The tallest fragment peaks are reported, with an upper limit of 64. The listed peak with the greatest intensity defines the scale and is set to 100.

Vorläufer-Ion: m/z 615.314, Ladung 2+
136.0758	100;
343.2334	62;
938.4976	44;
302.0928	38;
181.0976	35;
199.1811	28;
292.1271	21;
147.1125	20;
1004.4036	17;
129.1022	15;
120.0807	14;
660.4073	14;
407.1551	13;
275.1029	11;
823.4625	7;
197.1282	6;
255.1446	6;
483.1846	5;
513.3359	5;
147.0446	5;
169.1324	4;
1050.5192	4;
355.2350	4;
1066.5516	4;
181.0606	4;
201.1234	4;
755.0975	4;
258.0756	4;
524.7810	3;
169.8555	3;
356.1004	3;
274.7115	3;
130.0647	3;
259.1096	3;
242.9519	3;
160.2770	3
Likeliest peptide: YQDYFGLPVK (very high)
PTMs: none; Molecular formula: C60H84N12O16; Backbone bonds with an ion: 7 of 9; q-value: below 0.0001; Protein match: Histidinol-phosphatase (BSQ49_08455, A0A3Q8CXW4); Location: 189-198; Species: Liquorilactobacillus hordei; Measured neutral mass: 1228.613 Da
Peak labels: {"imm(F)": 120.0807, "y1-H2O": 129.1022, "imm(Y)": 136.0758, "y1": 147.1125, "internal PV-CO": 169.1324, "internal PV": 197.1282, "b2-NH3": 275.1029, "b2": 292.1271, "y3": 343.2334, "b3": 407.1551, "internal DYFG": 483.1846, "y5": 513.3359, "y9-H2O++": 524.7810, "y6": 660.4073, "y7": 823.4625, "y8": 938.4976, "y9": 1066.5516}

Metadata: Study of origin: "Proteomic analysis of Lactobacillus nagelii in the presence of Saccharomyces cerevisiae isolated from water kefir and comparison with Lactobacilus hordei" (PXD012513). The sample: organism: Liquorilactobacillus hordei; strain: TMW 1.1822; material: whole culture cells; treatment: none (single culture); time: 10 hour; medium: water kefir medium. Proteins were cut into peptides with trypsin. Spectra were recorded on Q Exactive HF using HCD fragmentation.